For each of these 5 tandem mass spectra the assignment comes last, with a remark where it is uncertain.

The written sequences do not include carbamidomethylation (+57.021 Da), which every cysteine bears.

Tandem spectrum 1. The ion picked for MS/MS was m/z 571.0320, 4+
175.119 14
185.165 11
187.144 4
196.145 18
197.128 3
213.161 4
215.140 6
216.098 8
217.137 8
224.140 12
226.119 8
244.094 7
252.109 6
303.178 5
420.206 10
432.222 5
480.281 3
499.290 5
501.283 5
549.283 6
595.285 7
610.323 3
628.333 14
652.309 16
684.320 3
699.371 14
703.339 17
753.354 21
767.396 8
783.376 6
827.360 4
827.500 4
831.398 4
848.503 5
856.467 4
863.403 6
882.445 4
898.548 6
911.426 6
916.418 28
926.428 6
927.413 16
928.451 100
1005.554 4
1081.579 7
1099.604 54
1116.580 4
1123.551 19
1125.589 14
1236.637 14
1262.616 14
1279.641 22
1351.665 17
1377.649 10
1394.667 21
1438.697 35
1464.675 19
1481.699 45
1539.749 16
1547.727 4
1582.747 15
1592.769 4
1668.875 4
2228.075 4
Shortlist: unknown

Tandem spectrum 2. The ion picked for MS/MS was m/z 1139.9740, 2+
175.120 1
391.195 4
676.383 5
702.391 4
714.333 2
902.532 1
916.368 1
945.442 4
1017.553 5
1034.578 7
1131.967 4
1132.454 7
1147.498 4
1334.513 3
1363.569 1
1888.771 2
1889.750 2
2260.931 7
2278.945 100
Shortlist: no reliable match

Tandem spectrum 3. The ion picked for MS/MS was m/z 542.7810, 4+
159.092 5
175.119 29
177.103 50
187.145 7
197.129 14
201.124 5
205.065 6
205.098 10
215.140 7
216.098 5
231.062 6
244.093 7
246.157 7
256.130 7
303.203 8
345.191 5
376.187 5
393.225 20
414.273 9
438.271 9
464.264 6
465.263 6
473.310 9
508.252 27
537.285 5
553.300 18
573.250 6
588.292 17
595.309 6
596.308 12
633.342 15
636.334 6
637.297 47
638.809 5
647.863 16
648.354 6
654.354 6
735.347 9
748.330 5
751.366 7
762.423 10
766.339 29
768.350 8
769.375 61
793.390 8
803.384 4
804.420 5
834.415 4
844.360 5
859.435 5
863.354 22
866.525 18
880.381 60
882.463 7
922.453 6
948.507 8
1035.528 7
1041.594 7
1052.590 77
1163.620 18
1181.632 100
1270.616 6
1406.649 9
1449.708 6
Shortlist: no reliable match

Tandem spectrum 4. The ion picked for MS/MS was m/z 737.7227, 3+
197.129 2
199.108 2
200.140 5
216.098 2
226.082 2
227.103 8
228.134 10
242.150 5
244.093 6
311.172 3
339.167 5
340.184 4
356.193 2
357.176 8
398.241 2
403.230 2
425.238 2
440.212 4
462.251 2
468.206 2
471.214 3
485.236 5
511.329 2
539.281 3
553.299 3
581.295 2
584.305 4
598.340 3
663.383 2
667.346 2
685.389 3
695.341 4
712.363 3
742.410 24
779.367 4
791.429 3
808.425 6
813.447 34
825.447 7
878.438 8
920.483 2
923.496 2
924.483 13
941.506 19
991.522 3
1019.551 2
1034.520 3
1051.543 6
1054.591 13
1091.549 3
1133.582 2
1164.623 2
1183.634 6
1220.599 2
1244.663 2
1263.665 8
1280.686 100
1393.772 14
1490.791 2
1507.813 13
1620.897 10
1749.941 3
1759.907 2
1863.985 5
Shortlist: none found

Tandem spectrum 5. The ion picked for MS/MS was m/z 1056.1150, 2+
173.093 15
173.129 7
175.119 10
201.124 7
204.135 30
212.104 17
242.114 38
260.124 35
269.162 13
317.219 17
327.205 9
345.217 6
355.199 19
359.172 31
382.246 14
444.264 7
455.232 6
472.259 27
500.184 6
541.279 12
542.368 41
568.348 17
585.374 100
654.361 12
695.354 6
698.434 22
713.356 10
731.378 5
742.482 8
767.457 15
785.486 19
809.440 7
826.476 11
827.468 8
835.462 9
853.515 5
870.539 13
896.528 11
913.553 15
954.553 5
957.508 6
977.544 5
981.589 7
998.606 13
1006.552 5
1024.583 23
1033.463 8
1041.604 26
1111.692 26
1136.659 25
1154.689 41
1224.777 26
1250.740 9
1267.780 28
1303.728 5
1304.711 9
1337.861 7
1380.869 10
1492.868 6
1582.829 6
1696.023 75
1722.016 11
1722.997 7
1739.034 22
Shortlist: unknown

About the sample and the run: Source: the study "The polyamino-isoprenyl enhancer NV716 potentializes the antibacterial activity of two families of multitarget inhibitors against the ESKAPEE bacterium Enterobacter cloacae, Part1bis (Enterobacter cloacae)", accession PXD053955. The sample originates from Enterobacter cloacae. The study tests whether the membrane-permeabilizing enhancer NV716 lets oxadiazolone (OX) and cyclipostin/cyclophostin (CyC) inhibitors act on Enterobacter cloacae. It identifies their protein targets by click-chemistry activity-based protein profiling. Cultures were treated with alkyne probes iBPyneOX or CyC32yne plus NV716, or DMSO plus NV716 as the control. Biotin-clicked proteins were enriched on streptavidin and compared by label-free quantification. Enzymatic digestion was performed using trypsin. Mass spectrometer: Q Exactive Plus. The peak lists were processed by MaxQuant, which moves fragments of known charge to their 1+ m/z.